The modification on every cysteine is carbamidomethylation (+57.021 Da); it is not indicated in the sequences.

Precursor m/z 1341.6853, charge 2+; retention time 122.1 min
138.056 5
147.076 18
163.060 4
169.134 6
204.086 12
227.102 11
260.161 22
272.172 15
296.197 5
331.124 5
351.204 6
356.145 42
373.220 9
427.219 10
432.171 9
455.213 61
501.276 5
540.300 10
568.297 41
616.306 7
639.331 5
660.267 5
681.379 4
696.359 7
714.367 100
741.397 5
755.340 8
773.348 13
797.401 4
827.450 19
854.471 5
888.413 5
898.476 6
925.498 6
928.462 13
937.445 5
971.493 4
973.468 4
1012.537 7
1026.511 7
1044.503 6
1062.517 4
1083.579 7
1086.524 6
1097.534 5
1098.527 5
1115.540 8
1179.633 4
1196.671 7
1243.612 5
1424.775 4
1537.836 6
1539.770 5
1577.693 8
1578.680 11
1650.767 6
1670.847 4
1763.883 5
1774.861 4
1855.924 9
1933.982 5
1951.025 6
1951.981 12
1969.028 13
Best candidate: TNDTPMIGTLAGANSLLNALPEEVIQ
Certainty: near certain, 99%
Could also be: -
PTMs: none; Theoretical neutral mass: 2681.3582 Da; Intensity explained: 64%; Backbone bonds with an ion: 13 of 25; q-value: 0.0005; Measured neutral mass: 2681.356 Da; Order not shown by the fragments: T1-D3, P5-M6, G8-L10, G12-A13, N14-L17, P21-V24
Annotation: y1 +Q (147.076), y2 +I (260.161), y6 (714.367), y7 +L (827.450), y8 +A (898.476), y9 +N (1012.537), b3 +TND (331.124), b4 +T (432.171), b6 +PM (660.267), b7 +I (773.348), b10 +GTL (1044.503), b11 +A (1115.540), b13 +GA (1243.612), b17 (1670.847), b19 +NA (1855.924), b20 +L (1969.028), y6-H2O (696.359), b7-H2O (755.340), b11-H2O (1097.534), b11-NH3 (1098.527), b20-NH3 (1951.981), PE internal (227.102), PEE internal (356.145), PEEV internal (455.213), PEEVI internal (568.297)

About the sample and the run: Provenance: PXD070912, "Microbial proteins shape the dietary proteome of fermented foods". Sample details: material: tempeh; extract: SDS lysate, S-Trap tryptic peptides. Enzyme: trypsin. MS/MS on Orbitrap Exploris 480, fragmentation by HCD.